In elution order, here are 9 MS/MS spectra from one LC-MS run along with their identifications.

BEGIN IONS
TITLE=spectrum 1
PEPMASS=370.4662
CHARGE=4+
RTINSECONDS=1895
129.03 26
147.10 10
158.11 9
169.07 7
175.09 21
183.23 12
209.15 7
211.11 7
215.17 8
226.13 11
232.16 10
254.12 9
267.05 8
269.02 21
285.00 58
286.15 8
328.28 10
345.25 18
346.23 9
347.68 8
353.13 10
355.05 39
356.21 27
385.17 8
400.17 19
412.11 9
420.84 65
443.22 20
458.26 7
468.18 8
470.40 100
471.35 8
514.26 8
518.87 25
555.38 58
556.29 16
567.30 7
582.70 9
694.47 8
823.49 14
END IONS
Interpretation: AKDAGPVERPILGR
Certainty: 0.99
Could also be: n/a
Formula: C64H111N21O19; Matched intensity: 53%; Protein match: Obg-like ATPase 1 (YchF1, Q9SA73); Measured neutral mass: 1477.836 Da; Residues whose order the peaks leave open: A1-G5
Marked peaks:
m/z 158.11: y1-NH3 or b3²⁺
m/z 175.09: y1
m/z 215.17: y2-NH3
m/z 232.16: y2
m/z 328.28: y3-NH3
m/z 345.25: y3
m/z 385.17: b8²⁺
m/z 420.84: y7²⁺
m/z 443.22: b5
m/z 458.26: y4
m/z 470.40: y8²⁺
m/z 518.87: y9²⁺
m/z 555.38: y5
m/z 556.29: y5 13C
m/z 694.47: y6-NH3
m/z 823.49: y7-NH3

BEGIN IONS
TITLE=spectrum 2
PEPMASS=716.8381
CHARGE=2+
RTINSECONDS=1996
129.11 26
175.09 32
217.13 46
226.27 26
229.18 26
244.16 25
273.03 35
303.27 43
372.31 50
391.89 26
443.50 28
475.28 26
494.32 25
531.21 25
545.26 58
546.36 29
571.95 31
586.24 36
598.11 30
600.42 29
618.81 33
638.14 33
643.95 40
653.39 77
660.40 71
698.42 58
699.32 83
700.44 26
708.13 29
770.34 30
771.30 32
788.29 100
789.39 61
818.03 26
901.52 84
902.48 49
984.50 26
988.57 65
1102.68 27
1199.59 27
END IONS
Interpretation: SENNSIQDELQR
Certainty: 0.99
Could also be: n/a
Formula: C56H93N19O25; Matched intensity: 44%; Measured neutral mass: 1431.662 Da; Residues whose order the peaks leave open: S1-E2, E9-L10
Marked peaks:
m/z 175.09: y1
m/z 217.13: b2
m/z 303.27: y2
m/z 545.26: y4
m/z 660.40: y5
m/z 708.13: precursor-H2O²⁺
m/z 770.34: y6-H2O
m/z 788.29: y6
m/z 789.39: y6 13C
m/z 901.52: y7
m/z 902.48: y7 13C
m/z 988.57: y8
m/z 1102.68: y9
m/z 1199.59: y10-NH3

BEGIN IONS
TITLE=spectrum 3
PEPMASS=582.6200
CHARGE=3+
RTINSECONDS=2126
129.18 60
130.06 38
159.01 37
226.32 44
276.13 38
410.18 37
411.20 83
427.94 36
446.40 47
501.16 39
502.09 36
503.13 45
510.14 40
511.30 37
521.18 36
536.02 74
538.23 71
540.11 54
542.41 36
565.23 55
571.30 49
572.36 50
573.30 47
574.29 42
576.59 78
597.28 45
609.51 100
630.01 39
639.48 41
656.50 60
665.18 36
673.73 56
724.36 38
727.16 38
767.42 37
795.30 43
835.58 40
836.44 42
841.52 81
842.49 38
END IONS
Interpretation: QGLTEFTQNHNSIEK
Certainty: 0.99
Could also be: n/a
Formula: C74H116N22O27; Matched intensity: 29%; Measured neutral mass: 1744.838 Da; Residues whose order the peaks leave open: T7-Q8, H10-I13, E14-K15
Marked peaks:
m/z 276.13: y2
m/z 510.14: b9²⁺
m/z 521.18: y13³⁺
m/z 536.02: y9²⁺
m/z 540.11: y14³⁺
m/z 609.51: y10²⁺
m/z 673.73: y11²⁺
m/z 724.36: y12²⁺
m/z 841.52: y7
m/z 842.49: y7 13C

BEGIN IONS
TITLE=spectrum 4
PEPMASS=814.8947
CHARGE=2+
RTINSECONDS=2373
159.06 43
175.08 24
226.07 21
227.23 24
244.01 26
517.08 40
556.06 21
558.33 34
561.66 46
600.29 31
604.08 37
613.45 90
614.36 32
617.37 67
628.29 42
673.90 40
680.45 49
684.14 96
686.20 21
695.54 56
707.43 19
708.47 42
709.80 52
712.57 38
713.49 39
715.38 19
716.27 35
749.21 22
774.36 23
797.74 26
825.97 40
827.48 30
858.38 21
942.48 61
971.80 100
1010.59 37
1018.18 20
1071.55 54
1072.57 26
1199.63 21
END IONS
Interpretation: SVQDQEDDVPIIDR
Certainty: 0.99
Could also be: n/a
Formula: C67H109N19O28; Matched intensity: 32%; Measured neutral mass: 1627.775 Da; Residues whose order the peaks leave open: S1-D4, P10-D13
Marked peaks:
m/z 159.06: a2
m/z 175.08: y1
m/z 558.33: b5
m/z 600.29: y10²⁺
m/z 613.45: y5
m/z 614.36: y5 13C
m/z 712.57: y6
m/z 774.36: a7
m/z 827.48: y7
m/z 942.48: y8
m/z 1071.55: y9
m/z 1072.57: y9 13C
m/z 1199.63: y10

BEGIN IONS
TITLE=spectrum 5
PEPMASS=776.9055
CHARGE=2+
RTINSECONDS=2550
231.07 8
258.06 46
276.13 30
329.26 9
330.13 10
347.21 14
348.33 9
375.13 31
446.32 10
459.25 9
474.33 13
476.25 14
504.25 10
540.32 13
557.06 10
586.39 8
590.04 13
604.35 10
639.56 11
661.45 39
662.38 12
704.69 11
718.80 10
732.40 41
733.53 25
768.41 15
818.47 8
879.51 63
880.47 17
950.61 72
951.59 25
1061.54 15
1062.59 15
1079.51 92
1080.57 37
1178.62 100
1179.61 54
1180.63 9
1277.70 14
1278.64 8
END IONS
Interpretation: GSMVVEAFAGKDTLK
Certainty: 0.99
Could also be: n/a
Formula: C68H113N17O22S; Matched intensity: 87%; Measured neutral mass: 1551.796 Da; Residues whose order the peaks leave open: G1-M3, D12-K15
Marked peaks:
m/z 258.06: b3-H2O
m/z 276.13: b3
m/z 347.21: a4
m/z 375.13: b4
m/z 446.32: a5
m/z 459.25: y4-NH3
m/z 474.33: b5
m/z 476.25: y4
m/z 540.32: y10²⁺
m/z 586.39: y5-H2O
m/z 590.04: y11²⁺
m/z 604.35: y5
m/z 639.56: y12²⁺
m/z 661.45: y6
m/z 662.38: y6 13C
m/z 732.40: y7
m/z 733.53: y7 13C
m/z 879.51: y8
m/z 880.47: y8 13C
m/z 950.61: y9
m/z 951.59: y9 13C
m/z 1061.54: y10-H2O
m/z 1079.51: y10
m/z 1080.57: y10 13C
m/z 1178.62: y11
m/z 1179.61: y11 13C
m/z 1277.70: y12
m/z 1278.64: y12 13C

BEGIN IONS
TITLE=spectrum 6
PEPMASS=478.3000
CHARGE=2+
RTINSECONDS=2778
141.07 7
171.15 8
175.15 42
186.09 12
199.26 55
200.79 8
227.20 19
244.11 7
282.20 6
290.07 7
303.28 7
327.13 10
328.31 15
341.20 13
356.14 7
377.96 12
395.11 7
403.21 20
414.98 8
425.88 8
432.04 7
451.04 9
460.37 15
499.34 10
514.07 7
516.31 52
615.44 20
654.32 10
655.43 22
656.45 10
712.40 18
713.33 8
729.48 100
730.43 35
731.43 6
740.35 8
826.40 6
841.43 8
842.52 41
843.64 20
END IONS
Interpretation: ILNVILDR
Certainty: 0.99
Could also be: n/a
Formula: C43H78N12O12; Matched intensity: 67%; Measured neutral mass: 954.585 Da; Residues whose order the peaks leave open: none
Marked peaks:
m/z 175.15: y1
m/z 199.26: a2
m/z 227.20: b2
m/z 290.07: y2
m/z 341.20: b3
m/z 403.21: y3
m/z 499.34: y4-NH3
m/z 516.31: y4
m/z 615.44: y5
m/z 712.40: y6-NH3
m/z 713.33: y6-NH3 13C
m/z 729.48: y6
m/z 730.43: y6 13C
m/z 842.52: y7
m/z 843.64: y7 13C

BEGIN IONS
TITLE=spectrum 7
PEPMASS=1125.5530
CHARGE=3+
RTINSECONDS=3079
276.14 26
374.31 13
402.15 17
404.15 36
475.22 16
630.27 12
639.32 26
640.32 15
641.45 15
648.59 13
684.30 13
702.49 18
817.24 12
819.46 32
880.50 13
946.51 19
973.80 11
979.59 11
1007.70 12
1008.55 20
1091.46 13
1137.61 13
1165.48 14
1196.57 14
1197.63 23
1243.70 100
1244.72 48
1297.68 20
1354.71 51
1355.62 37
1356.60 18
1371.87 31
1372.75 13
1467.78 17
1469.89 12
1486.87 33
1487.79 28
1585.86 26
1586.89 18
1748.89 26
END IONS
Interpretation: STNVEVIQHGAC(+57.02)LGLGLSALGTADEEIYDDVK
Certainty: 0.90
Could also be: n/a
Formula: C144H232N38O53S; Matched intensity: 36%; Measured neutral mass: 3373.637 Da; Residues whose order the peaks leave open: S1-V4, E5-V6, I7-H9, G10-A19, A23-I27, Y28-K32
Marked peaks:
m/z 374.31: a4
m/z 402.15: b4
m/z 630.27: b6
m/z 639.32: y5
m/z 1008.55: b9
m/z 1196.57: y10
m/z 1243.70: y24-H2O²⁺
m/z 1297.68: y11
m/z 1354.71: y12
m/z 1355.62: y12 13C
m/z 1467.78: y13

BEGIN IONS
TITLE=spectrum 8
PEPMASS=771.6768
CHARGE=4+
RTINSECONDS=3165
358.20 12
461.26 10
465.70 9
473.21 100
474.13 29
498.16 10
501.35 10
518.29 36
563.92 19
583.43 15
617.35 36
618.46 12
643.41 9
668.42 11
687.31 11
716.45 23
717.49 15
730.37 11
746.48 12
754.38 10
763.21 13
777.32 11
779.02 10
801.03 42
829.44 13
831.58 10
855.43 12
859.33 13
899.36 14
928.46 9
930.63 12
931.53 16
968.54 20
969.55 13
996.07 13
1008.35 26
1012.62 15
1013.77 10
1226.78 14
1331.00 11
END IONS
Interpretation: VVM(+15.99)ATDLLALTVLKPPGEFGADIVVGSAQR
Certainty: 0.90
Could also be: n/a
Formula: C138H231N35O42S; Matched intensity: 36%; Measured neutral mass: 3082.678 Da; Residues whose order the peaks leave open: V1-L7, L8-A9, L10-A21, V25-G26, S27-R30
Marked peaks:
m/z 461.26: y4
m/z 473.21: y9²⁺
m/z 518.29: y5 or b5
m/z 617.35: y6
m/z 618.46: y6 13C
m/z 716.45: y7
m/z 746.48: b7
m/z 829.44: y8
m/z 930.63: b9

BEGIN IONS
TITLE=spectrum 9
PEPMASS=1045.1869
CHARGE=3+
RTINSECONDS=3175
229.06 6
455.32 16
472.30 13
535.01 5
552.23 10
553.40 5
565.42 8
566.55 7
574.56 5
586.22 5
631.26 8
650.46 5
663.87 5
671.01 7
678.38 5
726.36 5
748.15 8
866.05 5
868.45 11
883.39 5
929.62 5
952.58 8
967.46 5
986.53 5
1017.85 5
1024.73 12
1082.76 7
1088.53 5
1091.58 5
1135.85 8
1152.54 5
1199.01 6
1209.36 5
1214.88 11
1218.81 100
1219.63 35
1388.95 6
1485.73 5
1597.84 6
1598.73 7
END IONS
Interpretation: QDLDLLPPEIDSAELEAFLGC(+57.02)ELPSHPK
Certainty: 0.90
Could also be: n/a
Formula: C139H217N33O47S; Matched intensity: 42%; Measured neutral mass: 3132.539 Da; Residues whose order the peaks leave open: Q1-D4, P7-E14, L15-L19, C21-L23, P24-K28
Marked peaks:
m/z 455.32: b4-NH3
m/z 472.30: b4
m/z 565.42: y5
m/z 967.46: y8
m/z 1024.73: y9
m/z 1218.81: y22²⁺
m/z 1597.84: y14
m/z 1598.73: y14 13C

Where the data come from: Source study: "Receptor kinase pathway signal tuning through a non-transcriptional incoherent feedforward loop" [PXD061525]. The sample is from Arabidopsis thaliana. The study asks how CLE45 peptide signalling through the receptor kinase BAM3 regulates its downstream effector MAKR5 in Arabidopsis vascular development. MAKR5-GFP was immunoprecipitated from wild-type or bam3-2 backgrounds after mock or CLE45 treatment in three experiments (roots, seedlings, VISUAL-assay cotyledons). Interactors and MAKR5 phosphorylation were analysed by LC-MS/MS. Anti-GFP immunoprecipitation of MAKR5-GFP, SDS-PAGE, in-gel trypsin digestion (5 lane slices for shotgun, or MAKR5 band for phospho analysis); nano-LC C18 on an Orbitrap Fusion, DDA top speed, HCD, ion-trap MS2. Experimental condition: treatment: CLE45 peptide; material: roots; dose: 20 nM; time: 3 h treatment; extract: anti-GFP immunoprecipitate, gel lane 15-250 kDa. enzyme=trypsin. Spectrometer: Orbitrap Fusion. Fragment tolerance: 0.5 m/z.